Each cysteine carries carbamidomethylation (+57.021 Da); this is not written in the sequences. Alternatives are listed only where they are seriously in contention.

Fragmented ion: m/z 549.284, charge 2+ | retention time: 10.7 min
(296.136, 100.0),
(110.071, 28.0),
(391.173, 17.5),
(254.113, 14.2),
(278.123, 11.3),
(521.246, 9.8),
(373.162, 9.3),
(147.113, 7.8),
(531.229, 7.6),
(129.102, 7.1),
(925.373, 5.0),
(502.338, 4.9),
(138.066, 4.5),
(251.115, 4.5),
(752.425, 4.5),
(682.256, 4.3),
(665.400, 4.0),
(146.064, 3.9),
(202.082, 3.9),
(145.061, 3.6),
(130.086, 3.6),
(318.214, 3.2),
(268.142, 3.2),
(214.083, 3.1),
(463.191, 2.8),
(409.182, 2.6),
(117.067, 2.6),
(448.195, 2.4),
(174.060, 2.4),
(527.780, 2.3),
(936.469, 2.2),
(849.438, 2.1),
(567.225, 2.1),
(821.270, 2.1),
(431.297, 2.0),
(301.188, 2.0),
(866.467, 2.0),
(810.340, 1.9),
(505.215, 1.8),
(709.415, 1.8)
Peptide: GSSNSYAIK[Carbamyl]K (strong)
Modified residues: carbamylation on K9; Monoisotopic mass: 1096.5513 Da; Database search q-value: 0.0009; Precursor neutral mass: 1096.553 Da
Matched peaks:
y1	147.113
y2	318.214
y3	431.297
y4	502.338
y5	665.400
y6	752.425
y7	866.467
b2	145.061
y1-H2O	129.102
y1-NH3	130.086
y2-NH3	301.188
y7-NH3	849.438
y8-NH3	936.469
b3-H2O	214.083
a2	117.067

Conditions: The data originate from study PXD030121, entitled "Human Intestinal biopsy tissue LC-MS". Organism: Homo sapiens. The sample: material: colon biopsy tissue; clinical group: severe ulcerative colitis; treatment: none (no infliximab history). Proteolysis: trypsin. Instrument: Orbitrap Exploris 480 (fragmentation by HCD).